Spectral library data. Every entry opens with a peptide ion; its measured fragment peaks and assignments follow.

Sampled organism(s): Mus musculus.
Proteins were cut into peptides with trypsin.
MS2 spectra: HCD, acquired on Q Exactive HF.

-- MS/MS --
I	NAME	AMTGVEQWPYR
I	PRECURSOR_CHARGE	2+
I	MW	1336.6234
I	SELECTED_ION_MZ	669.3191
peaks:
(110.072,32)
(120.081,100)
(127.087,85)
(129.103,95)
(130.087,40)
(133.043,19)
(136.076,79) Y immonium
(138.055,18)
(141.102,25)
(147.113,43)
(155.082,13)
(158.093,10) y_1-17
(159.077,14)
(166.061,11)
(167.082,10)
(169.097,13)
(169.134,11)
(173.129,39)
(175.090,51) a_2
(175.119,55) y_1
(185.165,13)
(186.124,11)
(199.181,20)
(201.124,27)
(203.085,25) b_2
(210.124,13)
(212.103,11)
(212.140,30)
(219.080,11)
(226.119,22)
(227.176,21)
(233.129,11)
(237.135,10)
(240.098,14)
(240.135,25) internal-TGV-18
(244.166,54)
(245.077,13)
(255.145,97)
(258.145,20) internal-TGV
(260.197,11)
(276.135,11) a_3
(283.140,37)
(289.097,15)
(338.182,11) y_2
(340.162,18)
(343.143,16) b_4-18
(414.218,13)
(418.209,36) y_3-17
(425.251,12)
(435.236,66) y_3
(453.246,34)
(561.298,20)
(621.315,41) y_4
(712.438,57)
(732.346,11) y_5-17
(749.375,42) y_5
(841.479,16)
(878.416,69) y_6
(920.451,19)
(956.505,20)
(977.485,18) y_7
(1003.484,10)
(1034.505,39) y_8
(1135.554,35) y_9
Assignment confidence: near certain, 99%

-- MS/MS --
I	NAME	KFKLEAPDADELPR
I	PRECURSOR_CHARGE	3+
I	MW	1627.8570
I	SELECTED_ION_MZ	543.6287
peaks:
(110.072,13)
(112.087,8) R-17 immonium
(115.087,15)
(116.071,34)
(120.081,29) F immonium
(129.103,100)
(130.087,9)
(136.076,14)
(143.082,13)
(147.113,21)
(157.134,30)
(158.093,16) y_1-17
(161.092,14)
(171.113,36)
(175.119,59) y_1
(181.097,25)
(185.092,13)
(185.129,8)
(185.165,17)
(187.145,12)
(189.087,8)
(199.108,29)
(201.124,10)
(212.104,8)
(213.087,25)
(215.139,13)
(226.119,36)
(229.119,11)
(230.114,19)
(239.114,9)
(243.134,9)
(245.124,17)
(255.146,24) y_2-17
(262.151,8)
(272.172,16) y_2
(284.125,8)
(294.182,18)
(303.309,13)
(312.192,13)
(325.187,19)
(361.220,18)
(375.235,15)
(385.257,20) y_3
(450.762,9)
(490.263,43)
(504.279,13)
(505.281,20)
(514.299,21) y_4
(589.332,73)
(603.347,12)
(604.350,23)
(629.326,11) y_5
(700.365,23) y_6
(702.416,70)
(717.434,15) b_6
(789.417,12)
(803.465,78)
(813.446,17)
(815.392,22) y_7
(874.474,10)
(882.505,12)
(900.516,65)
(912.442,8) y_8
(917.541,9)
Assignment confidence: near certain, 99%